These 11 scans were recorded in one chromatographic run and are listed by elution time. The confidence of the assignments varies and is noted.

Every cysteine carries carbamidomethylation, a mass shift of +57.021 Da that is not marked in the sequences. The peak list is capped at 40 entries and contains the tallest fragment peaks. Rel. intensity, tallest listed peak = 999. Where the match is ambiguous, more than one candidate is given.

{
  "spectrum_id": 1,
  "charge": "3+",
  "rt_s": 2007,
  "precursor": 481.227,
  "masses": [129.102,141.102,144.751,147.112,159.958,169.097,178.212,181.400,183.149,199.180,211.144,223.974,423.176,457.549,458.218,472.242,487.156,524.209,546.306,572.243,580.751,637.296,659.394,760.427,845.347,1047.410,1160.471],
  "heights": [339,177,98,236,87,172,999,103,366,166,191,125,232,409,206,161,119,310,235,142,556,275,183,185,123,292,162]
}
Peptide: not identified
Precursor neutral mass: 1440.659 Da

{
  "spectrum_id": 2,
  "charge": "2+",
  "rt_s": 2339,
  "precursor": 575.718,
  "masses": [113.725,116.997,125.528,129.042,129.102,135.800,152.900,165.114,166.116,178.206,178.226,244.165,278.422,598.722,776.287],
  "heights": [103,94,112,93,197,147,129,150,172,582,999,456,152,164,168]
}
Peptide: KDWDDDQND (prob. 60%)
Precursor neutral mass: 1149.421 Da
Peak labels: nothing assigned

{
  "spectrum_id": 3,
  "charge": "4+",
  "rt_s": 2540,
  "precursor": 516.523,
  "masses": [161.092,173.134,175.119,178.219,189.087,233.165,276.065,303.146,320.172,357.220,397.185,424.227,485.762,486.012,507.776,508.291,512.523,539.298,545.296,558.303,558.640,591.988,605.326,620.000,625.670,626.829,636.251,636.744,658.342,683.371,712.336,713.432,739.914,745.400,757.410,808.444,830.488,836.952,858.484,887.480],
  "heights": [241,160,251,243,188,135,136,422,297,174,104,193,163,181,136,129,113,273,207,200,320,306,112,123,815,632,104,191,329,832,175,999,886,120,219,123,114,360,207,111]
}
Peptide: no reliable match
Precursor neutral mass: 2062.063 Da

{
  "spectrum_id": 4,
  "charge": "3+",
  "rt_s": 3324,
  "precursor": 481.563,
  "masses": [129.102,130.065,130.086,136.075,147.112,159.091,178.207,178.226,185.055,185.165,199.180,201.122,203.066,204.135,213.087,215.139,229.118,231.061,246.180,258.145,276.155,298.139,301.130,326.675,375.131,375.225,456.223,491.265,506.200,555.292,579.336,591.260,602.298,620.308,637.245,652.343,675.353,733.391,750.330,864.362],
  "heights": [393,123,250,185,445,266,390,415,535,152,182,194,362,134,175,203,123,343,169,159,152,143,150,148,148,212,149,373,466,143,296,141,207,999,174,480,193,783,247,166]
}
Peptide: EQEHMINWVEK (prob. 90%)
Backbone bonds with an ion: 4 of 10
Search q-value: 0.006
Species: Homo sapiens
Precursor neutral mass: 1441.667 Da
Residues the ladder does not order: E1-I6, N7-W8
Peak labels: y1 +K = 147.112 | y2 +E = 276.155 | y3 +V = 375.225 | y5 +NW = 675.353 | y1-H2O = 129.102 | y1-NH3 = 130.086 | y2-H2O = 258.145 | b4-H2O = 506.200 | b5-H2O = 637.245 | b6-H2O = 750.330 | b7-H2O = 864.362 | imm. W = 159.091

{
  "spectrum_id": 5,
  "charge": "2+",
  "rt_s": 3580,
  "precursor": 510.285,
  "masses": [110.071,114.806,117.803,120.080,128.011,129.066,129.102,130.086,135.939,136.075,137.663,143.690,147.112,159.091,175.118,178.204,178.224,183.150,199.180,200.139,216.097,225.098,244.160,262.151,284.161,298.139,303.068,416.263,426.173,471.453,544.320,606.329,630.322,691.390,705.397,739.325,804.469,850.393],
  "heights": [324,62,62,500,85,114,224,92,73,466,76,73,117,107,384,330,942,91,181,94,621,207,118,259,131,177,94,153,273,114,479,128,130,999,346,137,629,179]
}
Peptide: TNIFQIQR (prob. 90%)
Backbone bonds with an ion: 5 of 7
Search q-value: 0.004
Species: Homo sapiens
Precursor neutral mass: 1018.555 Da
Residues the ladder does not order: T1-N2, I6-Q7
Peak labels: y1 +R = 175.118 | y3 +IQ = 416.263 | y4 +Q = 544.320 | y5 +F = 691.390 | y6 +I = 804.469 | b2 +TN = 216.097 | imm. F = 120.080

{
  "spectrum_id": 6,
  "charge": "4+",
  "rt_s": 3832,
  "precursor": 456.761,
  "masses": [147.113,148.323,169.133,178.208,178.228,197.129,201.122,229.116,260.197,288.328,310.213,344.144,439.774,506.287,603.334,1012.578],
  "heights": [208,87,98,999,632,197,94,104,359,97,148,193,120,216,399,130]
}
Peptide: KLLSSDRNPPIDDLIK (prob. 90%)
Backbone bonds with an ion: 4 of 15
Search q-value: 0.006
Precursor neutral mass: 1823.015 Da
Residues the ladder does not order: K1-P9, P10-I11, D12-L14
Peak labels: y1 +K = 147.113 | y2 +I = 260.197 | y5 +DDL = 603.334 | b9++ = 506.287 | b3-H2O++ = 169.133 | int. IDD = 344.144

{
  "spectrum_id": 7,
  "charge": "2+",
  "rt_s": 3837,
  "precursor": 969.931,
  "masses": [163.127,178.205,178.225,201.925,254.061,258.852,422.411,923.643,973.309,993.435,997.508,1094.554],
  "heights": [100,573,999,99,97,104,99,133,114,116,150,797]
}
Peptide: DILQSCQTSEECELAR (prob. 60%)
Precursor neutral mass: 1937.847 Da
Peak labels: y8 = 993.435

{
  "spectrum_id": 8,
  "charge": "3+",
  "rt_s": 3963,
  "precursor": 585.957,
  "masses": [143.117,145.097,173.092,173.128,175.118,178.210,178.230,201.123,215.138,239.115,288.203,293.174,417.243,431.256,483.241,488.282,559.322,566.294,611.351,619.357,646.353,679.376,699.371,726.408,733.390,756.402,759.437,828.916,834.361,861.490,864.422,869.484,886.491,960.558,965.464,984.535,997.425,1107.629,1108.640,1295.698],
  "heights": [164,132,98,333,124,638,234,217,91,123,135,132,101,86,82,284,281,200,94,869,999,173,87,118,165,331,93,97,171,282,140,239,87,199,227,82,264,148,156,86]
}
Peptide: no confident match
Precursor neutral mass: 1754.849 Da

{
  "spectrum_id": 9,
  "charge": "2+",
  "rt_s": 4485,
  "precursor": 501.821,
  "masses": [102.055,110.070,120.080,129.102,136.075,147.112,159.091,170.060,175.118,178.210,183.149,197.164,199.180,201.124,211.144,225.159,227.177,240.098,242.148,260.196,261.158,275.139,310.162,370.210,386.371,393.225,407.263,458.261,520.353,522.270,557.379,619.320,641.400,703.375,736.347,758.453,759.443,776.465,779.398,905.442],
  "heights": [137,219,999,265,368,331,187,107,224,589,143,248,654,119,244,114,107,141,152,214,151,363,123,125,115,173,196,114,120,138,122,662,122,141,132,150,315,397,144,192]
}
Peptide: LLQQLFLK (prob. 85%)
Backbone bonds with an ion: 5 of 7
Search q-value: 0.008
Species: Homo sapiens
Precursor neutral mass: 1001.627 Da
Residues the ladder does not order: none
Peak labels: y1 +K = 147.112 | y2 +L = 260.196 | y3 +F = 407.263 | y4 +L = 520.353 | y6 +QQ = 776.465 | b2 +LL = 227.177 | y1-H2O = 129.102 | y6-NH3 = 759.443 | a2 = 199.180 | int. LQQ = 370.210 | imm. F = 120.080

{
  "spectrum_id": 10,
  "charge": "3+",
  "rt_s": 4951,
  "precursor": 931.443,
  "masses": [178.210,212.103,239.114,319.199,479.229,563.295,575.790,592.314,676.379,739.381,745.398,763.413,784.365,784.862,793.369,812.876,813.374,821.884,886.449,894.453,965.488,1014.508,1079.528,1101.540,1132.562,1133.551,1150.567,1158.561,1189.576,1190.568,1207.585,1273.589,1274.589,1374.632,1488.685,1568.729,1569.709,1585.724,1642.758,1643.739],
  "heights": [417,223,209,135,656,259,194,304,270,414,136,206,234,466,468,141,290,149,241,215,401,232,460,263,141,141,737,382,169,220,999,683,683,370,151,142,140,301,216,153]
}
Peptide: not identified
Precursor neutral mass: 2791.307 Da

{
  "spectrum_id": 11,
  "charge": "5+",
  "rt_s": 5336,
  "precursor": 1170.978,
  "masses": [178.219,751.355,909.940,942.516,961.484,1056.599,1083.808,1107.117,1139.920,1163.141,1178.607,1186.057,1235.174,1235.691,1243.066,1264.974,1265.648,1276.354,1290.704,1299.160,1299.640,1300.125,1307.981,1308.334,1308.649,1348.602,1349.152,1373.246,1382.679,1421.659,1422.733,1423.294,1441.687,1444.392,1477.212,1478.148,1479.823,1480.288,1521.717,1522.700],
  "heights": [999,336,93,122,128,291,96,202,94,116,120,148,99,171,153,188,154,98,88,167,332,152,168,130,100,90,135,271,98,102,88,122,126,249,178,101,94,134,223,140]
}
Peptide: unknown
Precursor neutral mass: 5849.854 Da

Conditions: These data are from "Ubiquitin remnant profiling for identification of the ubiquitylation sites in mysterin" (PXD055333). The analysed material came from Homo sapiens. The sample: strain: HEK293T; material: cells; genotype: mysterin RING finger and ATPase mutant (H4014N/K2426A/K2775A) overexpression; extract: K-ε-GG ubiquitin remnant peptide enrichment. Enzyme: trypsin. Instrument: Orbitrap Fusion Lumos (fragmentation by HCD).